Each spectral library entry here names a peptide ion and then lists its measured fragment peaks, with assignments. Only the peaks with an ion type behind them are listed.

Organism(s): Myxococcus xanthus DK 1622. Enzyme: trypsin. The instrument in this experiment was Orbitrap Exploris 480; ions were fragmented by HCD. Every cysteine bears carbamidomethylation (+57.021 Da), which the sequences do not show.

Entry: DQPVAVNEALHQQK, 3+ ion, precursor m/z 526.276
268.1657	303	internal-PVA
445.2452	341	y_12(3+)
533.7863	144	y_9(2+)
540.2880	242	y_4
569.3062	525	y_10(2+)
618.8419	207	y_11(2+)
653.3727	119	y_5
658.8531	116	y_12-NH3(2+)
667.3660	999	y_12(2+)
724.4112	163	y_6
967.4939	295	y_8
1066.5624	133	y_9
1137.6028	317	y_10
Estimated confidence: very high, 99%